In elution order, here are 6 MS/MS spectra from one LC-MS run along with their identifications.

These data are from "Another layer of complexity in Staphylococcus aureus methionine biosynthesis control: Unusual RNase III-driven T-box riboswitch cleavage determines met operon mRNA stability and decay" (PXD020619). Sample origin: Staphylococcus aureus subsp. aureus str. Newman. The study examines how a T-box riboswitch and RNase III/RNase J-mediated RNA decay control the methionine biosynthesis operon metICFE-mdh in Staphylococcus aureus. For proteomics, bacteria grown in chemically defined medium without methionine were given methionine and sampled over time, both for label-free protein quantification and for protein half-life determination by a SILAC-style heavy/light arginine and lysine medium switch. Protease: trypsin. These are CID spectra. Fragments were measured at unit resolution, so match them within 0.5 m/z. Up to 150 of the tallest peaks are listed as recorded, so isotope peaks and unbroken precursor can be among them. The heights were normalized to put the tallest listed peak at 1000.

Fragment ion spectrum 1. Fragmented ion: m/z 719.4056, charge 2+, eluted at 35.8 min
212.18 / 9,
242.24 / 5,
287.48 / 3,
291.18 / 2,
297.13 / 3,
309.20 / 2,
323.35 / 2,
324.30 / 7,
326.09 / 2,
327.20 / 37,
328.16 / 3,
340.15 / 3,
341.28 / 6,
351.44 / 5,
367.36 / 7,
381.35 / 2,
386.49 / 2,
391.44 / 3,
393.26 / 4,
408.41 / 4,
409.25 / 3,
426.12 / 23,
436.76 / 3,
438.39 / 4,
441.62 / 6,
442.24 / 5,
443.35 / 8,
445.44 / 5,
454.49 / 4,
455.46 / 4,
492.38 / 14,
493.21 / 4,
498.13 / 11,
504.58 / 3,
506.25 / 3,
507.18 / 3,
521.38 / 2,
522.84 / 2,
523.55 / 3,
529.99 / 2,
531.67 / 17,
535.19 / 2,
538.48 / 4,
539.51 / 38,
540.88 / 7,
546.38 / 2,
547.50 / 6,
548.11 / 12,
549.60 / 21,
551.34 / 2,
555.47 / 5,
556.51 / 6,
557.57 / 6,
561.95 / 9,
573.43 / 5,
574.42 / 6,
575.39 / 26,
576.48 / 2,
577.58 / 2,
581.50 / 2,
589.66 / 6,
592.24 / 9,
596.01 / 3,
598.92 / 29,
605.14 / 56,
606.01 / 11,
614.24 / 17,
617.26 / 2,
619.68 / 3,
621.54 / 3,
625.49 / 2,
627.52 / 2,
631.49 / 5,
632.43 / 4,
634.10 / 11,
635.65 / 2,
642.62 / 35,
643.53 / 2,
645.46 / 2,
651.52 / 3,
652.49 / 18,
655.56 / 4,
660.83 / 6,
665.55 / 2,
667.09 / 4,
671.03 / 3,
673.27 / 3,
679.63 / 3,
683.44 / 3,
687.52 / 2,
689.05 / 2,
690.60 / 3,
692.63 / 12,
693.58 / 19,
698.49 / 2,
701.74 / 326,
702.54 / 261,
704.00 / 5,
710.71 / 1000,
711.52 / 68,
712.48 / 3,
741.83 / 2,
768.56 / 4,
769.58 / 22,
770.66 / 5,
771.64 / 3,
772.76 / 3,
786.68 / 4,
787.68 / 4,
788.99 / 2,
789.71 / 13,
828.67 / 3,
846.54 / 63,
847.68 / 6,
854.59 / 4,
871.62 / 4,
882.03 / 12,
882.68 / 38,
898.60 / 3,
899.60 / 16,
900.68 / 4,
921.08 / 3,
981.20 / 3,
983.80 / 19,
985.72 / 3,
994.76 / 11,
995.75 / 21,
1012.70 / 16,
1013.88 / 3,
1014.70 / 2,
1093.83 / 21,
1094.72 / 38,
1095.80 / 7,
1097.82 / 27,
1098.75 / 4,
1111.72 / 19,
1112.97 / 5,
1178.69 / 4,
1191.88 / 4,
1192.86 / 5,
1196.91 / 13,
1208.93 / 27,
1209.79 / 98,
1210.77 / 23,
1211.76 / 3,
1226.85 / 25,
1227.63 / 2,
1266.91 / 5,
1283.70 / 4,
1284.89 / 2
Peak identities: y3 = 327.20, y4 = 426.12, y5 = 539.51, y8 = 846.54, y10 = 1097.82, y10(2+) = 549.60, y11(2+) = 598.92, b11 = 1226.85, b12(2+) = 642.62, b5-NH3 = 575.39, b7-NH3 = 769.58, b8-NH3 = 882.68, b9-NH3 = 995.75, b10-H2O = 1093.83, b10-NH3 = 1094.72, b11-NH3 = 1209.79, precursor-H2O(2+) = 710.71, b5-NH3 13C = 576.48, b7-NH3 13C = 770.66, y8 13C = 847.68, b10-NH3 13C = 1095.80, y10 13C = 1098.75, b11-NH3 13C = 1210.77
Candidates, best first: {"QLVNHGHILVDGK[+8.0142]": "almost certain, 99%"}
Calculated mass: 1436.7979 Da | Matched intensity: 54% | Observed mass: 1436.797 Da

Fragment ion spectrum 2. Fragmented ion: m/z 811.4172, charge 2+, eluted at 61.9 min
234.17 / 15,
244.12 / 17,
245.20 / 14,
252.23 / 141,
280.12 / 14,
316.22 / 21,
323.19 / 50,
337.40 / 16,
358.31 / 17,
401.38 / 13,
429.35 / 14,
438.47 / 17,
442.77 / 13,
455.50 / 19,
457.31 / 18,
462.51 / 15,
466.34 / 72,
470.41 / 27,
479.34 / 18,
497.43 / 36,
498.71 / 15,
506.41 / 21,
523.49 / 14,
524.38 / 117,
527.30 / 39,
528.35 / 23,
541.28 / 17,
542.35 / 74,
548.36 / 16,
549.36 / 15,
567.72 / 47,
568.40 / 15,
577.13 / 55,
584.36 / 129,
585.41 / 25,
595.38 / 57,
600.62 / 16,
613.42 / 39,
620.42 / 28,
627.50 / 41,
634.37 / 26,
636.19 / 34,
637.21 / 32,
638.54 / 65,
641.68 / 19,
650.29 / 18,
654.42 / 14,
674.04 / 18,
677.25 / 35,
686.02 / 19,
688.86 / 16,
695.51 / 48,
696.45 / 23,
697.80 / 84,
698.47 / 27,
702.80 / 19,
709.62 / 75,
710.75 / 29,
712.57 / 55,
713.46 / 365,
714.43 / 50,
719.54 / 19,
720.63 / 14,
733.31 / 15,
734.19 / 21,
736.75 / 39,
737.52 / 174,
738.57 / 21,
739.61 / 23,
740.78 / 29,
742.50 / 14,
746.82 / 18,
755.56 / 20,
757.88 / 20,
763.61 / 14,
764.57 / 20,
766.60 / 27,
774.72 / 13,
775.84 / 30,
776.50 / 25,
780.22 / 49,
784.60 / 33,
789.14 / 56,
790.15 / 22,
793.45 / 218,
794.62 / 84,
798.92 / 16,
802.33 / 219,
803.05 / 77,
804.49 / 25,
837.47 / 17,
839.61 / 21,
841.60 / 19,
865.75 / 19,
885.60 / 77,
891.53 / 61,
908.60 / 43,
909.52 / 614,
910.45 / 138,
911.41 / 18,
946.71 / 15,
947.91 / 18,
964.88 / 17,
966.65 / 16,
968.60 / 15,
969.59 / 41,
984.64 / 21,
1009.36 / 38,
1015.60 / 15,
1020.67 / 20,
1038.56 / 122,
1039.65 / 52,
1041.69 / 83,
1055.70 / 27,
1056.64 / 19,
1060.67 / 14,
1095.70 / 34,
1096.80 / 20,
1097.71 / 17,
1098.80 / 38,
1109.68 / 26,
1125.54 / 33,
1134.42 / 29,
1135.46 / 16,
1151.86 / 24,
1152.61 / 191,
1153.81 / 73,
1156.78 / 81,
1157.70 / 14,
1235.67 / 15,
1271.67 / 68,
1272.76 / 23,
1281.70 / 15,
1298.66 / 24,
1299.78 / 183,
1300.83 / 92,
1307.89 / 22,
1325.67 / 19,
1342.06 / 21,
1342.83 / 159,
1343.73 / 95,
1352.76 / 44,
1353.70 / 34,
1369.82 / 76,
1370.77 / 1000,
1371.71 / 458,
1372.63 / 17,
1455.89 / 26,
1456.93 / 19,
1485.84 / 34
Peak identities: y2 = 252.23, y4 = 470.41, y5 = 527.30, y6 = 584.36, y7 = 713.46, y9 = 885.60, y10 = 984.64, y11 = 1055.70, y12 = 1156.78, y15 = 1455.89, b4 = 466.34, b6 = 638.54, b7 = 737.52, b9 = 909.52, b10 = 1038.56, b11 = 1095.70, b12 = 1152.61, b13 = 1299.78, b14 = 1370.77, y7-H2O = 695.51, b6-H2O = 620.42, b8-H2O = 776.50, b9-H2O = 891.53, b10-H2O = 1020.67, b14-H2O = 1352.76, a13 = 1271.67, a14 = 1342.83, precursor-H2O(2+) = 802.33, y6 13C = 585.41, y7 13C = 714.43, b7 13C = 738.57, b9 13C = 910.45, b10 13C = 1039.65, y11 13C = 1056.64, b11 13C = 1096.80, b12 13C = 1153.81, y12 13C = 1157.70, b13 13C = 1300.83, b14 13C = 1371.71, y15 13C = 1456.93
Candidates, best first: {"R[+10.0083]GLETAVGDEGGFAPK[+8.0142]": "almost certain, 99%"}
Calculated mass: 1620.8227 Da | Matched intensity: 60% | Observed mass: 1620.820 Da

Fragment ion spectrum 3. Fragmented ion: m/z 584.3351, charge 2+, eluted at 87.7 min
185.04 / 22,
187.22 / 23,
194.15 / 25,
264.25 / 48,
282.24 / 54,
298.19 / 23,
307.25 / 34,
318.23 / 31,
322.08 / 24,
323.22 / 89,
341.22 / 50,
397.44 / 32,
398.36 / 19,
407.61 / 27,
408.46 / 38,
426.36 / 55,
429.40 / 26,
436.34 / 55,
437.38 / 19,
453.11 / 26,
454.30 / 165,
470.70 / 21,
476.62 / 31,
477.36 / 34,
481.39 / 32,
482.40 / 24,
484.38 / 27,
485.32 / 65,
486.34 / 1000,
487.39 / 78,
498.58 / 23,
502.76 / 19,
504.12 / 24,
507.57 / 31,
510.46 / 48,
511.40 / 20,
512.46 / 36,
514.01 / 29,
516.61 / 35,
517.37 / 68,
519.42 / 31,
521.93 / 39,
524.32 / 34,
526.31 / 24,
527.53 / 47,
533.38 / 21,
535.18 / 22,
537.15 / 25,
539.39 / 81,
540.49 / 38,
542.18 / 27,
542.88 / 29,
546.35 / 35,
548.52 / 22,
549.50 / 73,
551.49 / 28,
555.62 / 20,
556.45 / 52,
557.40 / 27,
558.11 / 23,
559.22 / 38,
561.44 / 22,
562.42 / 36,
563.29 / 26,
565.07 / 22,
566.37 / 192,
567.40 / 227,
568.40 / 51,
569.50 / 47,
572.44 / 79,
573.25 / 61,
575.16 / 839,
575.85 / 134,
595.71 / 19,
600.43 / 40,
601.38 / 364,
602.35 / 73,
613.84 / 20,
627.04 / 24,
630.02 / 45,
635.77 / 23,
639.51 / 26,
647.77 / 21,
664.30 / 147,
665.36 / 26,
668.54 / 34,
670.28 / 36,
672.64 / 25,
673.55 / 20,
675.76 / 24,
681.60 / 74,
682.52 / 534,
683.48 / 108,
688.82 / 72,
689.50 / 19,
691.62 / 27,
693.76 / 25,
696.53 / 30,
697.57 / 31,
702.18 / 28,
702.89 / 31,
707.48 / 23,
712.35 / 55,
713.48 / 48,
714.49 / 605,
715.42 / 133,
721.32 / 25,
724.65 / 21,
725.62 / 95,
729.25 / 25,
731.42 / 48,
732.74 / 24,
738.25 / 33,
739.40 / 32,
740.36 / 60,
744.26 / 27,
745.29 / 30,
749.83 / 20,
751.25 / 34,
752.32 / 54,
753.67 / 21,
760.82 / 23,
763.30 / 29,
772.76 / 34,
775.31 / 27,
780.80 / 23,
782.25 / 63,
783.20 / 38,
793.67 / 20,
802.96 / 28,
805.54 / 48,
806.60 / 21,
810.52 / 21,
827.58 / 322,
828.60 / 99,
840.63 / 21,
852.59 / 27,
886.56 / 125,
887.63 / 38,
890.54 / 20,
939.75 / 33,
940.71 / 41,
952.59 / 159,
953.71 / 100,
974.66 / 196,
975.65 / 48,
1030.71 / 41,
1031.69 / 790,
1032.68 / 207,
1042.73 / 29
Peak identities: y2 = 282.24, y3 = 429.40, y4 = 486.34, y5 = 601.38, y6 = 714.49, y7 = 827.58, y8 = 974.66, y9 = 1031.69, b2 = 194.15, b3 = 341.22, b4 = 454.30, b5 = 567.40, b6 = 682.52, b8 = 886.56, b3-H2O = 323.22, b4-H2O = 436.34, a4 = 426.36, precursor-H2O(2+) = 575.16, y4 13C = 487.39, b5 13C = 568.40, y5 13C = 602.35, b6 13C = 683.48, y6 13C = 715.42, y7 13C = 828.60, b8 13C = 887.63, y8 13C = 975.65, y9 13C = 1032.68
Candidates, best first: {"K[+8.0142]GFLLDGFPR[+10.0083]": "almost certain, 99%"}
Calculated mass: 1166.6567 Da | Matched intensity: 58% | Observed mass: 1166.656 Da

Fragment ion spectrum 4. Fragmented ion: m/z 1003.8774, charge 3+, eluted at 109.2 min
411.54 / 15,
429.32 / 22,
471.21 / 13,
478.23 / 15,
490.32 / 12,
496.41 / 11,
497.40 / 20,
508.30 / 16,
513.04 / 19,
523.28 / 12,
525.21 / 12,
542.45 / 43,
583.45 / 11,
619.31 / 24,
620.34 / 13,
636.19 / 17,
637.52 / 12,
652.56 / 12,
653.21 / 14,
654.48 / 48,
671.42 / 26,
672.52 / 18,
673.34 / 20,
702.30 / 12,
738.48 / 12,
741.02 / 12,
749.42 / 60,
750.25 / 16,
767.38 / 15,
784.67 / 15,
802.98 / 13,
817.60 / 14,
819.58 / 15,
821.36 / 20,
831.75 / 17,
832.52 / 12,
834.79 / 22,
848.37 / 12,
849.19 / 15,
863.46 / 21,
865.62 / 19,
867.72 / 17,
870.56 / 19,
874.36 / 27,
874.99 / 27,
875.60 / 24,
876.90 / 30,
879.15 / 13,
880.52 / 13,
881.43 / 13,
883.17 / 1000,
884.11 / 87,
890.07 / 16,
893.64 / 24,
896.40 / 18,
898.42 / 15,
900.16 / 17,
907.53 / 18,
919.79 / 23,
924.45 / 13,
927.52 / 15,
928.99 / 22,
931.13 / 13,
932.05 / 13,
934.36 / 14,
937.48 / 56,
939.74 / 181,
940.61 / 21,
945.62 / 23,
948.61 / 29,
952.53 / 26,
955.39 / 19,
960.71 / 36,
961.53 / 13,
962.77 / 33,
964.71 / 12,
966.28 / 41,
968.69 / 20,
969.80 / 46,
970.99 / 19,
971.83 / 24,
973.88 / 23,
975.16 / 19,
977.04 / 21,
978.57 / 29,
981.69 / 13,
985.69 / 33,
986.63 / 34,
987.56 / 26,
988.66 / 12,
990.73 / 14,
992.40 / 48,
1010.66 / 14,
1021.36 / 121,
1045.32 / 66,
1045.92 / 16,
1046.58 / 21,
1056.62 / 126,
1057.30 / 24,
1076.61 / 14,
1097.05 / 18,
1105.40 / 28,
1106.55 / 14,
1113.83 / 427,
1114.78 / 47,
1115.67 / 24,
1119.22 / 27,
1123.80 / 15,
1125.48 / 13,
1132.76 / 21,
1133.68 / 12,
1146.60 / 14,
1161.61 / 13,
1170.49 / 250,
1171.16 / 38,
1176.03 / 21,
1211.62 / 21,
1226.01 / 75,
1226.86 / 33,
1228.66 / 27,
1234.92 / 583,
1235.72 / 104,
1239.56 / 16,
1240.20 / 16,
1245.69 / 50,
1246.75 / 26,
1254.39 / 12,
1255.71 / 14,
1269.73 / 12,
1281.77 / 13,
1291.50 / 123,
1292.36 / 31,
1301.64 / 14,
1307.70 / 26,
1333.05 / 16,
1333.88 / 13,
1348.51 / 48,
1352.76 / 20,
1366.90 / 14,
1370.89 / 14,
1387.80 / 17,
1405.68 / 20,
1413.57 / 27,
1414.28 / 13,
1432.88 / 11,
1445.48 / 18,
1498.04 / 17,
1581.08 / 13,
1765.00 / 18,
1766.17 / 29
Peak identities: y8 = 948.61, y15(2+) = 834.79, y16(2+) = 883.17, y17(2+) = 939.74, y18(2+) = 1021.36, y19(2+) = 1056.62, y20(2+) = 1113.83, y21(2+) = 1170.49, y22(2+) = 1234.92, y23(2+) = 1291.50, y24(2+) = 1348.51, b4 = 429.32, b5 = 542.45, b6 = 671.42, b9 = 969.80, b10 = 1132.76, b11 = 1245.69, b26(2+) = 1413.57, b6-NH3 = 654.48, b9-NH3 = 952.53, b11-NH3 = 1228.66, b9 13C = 970.99, b10 13C = 1133.68, b11 13C = 1246.75
Candidates, best first: {"LSNNIEINAYIPGIGHNLQEHSVVLVR[+10.0083]": "almost certain, 99%"}
Calculated mass: 3008.6071 Da | Matched intensity: 55% | Observed mass: 3008.610 Da

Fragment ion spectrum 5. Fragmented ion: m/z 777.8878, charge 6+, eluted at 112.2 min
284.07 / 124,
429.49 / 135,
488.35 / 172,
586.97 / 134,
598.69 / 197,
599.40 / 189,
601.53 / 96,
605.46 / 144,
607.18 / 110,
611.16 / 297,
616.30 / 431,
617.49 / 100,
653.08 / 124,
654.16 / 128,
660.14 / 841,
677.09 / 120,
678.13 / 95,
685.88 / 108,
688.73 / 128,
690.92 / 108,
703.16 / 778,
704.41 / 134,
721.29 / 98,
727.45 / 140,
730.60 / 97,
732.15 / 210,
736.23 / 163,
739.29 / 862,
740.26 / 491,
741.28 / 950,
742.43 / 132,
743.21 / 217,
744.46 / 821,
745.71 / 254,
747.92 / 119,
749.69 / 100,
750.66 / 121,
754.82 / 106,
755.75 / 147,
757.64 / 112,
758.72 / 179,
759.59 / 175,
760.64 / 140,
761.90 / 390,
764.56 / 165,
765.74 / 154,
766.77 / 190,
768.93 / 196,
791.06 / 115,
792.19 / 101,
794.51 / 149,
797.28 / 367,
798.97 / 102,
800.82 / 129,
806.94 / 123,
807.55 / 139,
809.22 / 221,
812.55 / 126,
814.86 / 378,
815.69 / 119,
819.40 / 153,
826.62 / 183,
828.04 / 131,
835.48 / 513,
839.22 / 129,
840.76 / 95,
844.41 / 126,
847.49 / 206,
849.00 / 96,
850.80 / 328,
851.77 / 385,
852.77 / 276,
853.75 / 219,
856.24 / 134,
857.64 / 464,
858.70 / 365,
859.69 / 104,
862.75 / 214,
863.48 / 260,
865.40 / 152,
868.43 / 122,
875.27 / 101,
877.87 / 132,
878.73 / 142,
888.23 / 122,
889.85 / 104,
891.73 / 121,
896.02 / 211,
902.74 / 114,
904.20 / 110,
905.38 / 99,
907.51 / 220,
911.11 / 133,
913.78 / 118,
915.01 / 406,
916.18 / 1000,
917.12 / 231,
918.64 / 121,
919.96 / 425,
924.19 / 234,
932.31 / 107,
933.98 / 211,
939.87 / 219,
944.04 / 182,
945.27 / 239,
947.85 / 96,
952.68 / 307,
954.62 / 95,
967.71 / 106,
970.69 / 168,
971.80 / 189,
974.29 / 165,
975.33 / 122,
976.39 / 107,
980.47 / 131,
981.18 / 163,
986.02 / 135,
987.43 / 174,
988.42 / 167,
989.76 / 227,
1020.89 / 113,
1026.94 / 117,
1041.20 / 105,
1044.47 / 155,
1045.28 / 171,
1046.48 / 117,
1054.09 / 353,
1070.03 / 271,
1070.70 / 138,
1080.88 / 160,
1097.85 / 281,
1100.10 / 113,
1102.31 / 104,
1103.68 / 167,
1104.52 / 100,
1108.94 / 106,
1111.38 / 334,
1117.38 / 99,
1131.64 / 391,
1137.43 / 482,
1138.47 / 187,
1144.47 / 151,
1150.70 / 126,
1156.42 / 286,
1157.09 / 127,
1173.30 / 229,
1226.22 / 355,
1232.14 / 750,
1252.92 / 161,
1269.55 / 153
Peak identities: y4 = 488.35, y5 = 616.30, y6 = 744.46, y7 = 857.64, y8 = 970.69, y21(2+) = 1173.30, y22(3+) = 814.86, b7 = 844.41, b15(2+) = 916.18, b17(2+) = 1054.09, b18(2+) = 1111.38, b20(3+) = 797.28, b21(3+) = 835.48, b29(3+) or y20(2+) = 1137.43, y5 13C = 617.49
Candidates, best first: {"AK[+8.0142]ELK[+8.0142]EEHGYFEPQQFENPANPEVHELTTGPELLQQFEGK[+8.0142]": "almost certain, 99%"}
Calculated mass: 4661.2776 Da | Matched intensity: 19% | Observed mass: 4661.283 Da

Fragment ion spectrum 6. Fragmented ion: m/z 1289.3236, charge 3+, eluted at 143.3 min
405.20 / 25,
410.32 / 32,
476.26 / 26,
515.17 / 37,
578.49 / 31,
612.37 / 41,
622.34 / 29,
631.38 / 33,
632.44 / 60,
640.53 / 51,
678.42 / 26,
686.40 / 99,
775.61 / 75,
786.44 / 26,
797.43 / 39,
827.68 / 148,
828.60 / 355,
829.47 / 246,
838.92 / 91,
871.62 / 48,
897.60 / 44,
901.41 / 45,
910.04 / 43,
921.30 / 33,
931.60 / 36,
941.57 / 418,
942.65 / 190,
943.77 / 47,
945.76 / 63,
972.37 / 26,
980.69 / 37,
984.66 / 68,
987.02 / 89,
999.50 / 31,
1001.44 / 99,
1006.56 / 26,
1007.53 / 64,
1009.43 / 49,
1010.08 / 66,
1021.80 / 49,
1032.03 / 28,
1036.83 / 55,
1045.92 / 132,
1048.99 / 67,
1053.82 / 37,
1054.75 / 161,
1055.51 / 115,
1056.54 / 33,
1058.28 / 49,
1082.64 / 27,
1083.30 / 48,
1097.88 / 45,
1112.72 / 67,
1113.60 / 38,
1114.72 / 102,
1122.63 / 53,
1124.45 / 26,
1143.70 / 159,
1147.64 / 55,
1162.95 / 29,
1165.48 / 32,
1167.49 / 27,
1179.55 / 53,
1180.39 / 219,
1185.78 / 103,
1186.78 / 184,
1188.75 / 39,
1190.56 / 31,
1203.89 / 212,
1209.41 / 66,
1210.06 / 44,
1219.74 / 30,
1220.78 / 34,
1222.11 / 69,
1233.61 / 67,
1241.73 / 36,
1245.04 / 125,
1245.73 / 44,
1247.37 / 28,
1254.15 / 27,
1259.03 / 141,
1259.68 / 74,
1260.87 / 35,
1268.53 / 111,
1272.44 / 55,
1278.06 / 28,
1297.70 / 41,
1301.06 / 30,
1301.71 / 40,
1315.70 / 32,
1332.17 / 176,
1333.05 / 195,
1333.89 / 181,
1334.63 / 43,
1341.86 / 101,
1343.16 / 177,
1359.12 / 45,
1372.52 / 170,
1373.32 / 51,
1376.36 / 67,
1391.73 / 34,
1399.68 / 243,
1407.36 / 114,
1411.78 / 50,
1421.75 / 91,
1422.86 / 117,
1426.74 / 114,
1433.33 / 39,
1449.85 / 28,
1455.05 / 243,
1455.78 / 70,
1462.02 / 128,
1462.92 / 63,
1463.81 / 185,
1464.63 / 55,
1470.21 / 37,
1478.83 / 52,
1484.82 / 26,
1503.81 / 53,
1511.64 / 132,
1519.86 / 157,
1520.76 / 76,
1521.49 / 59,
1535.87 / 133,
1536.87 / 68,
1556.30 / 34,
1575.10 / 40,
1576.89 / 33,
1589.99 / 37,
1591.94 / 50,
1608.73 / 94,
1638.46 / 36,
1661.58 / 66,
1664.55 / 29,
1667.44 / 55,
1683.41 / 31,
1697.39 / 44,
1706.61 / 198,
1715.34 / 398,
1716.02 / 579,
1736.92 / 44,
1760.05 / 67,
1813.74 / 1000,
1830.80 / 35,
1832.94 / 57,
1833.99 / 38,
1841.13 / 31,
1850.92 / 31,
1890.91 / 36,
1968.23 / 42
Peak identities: y6 = 632.44, y8 = 828.60, y9 = 941.57, y10 = 1054.75, y11 = 1185.78, y12 = 1333.05, y13 = 1462.02, y14 = 1589.99, y15 = 1736.92, y26(2+) = 1372.52, y32(2+) = 1715.34, y32(3+) = 1143.70, b7 = 797.43, b28(2+) = 1519.86, b11-H2O = 1219.74, b25-H2O(2+) = 1332.17, y27(2+) or b14-NH3 = 1421.75, y8 13C = 829.47, y9 13C = 942.65, y12 13C = 1333.89, y13 13C = 1462.92
Candidates, best first: {"QLPVPMMNIVNGGSHSDAPIAFQEFMILPVGATTFK[+8.0142]": "highly likely, 90%"}
Calculated mass: 3864.9496 Da | Matched intensity: 26% | Observed mass: 3864.949 Da